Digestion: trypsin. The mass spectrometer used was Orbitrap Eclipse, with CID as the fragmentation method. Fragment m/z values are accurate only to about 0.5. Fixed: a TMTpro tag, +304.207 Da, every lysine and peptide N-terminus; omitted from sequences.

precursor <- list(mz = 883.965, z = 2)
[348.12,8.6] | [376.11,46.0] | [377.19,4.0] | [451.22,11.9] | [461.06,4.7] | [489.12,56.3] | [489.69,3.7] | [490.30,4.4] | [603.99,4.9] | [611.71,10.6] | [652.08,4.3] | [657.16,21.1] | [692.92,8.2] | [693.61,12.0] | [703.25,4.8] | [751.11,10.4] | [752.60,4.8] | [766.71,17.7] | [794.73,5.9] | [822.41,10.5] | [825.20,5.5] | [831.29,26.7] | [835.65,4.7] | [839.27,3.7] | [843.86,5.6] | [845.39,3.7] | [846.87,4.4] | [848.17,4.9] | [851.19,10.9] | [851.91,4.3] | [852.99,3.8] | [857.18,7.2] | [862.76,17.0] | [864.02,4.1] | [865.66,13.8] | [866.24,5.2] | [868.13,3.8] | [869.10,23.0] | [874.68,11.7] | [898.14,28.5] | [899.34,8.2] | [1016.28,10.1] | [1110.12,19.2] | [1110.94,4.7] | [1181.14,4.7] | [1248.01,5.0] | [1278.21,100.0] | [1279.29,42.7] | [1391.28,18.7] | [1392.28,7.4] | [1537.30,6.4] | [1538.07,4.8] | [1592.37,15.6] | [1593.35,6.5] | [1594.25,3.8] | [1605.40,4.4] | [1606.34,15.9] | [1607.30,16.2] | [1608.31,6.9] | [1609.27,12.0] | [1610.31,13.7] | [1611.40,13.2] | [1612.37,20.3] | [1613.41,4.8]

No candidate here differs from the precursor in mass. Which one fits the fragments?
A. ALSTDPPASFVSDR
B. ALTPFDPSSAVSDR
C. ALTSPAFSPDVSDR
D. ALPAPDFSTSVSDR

D, ALPAPDFSTSVSDR. The b and y ion matches total 6 for A, 6 for B, 7 for C and 12 for D.

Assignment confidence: firm
Ion assignments:
m/z 751.11: y7
m/z 898.14: y8
m/z 1110.12: y10
m/z 1181.14: y11
m/z 1278.21: y12
m/z 1391.28: y13
m/z 489.12: b2
m/z 657.16: b4
m/z 869.10: b6
m/z 1016.28: b7
m/z 1592.37: b13
m/z 851.19: b6-H2O
m/z 348.12: a1
m/z 461.06: a2
m/z 376.11: y7^2 or b1
m/z 874.68: prec-H2O^2
m/z 899.34: y8 13C
m/z 1110.94: y10 13C
m/z 1279.29: y12 13C
m/z 1392.28: y13 13C
m/z 1593.35: b13 13C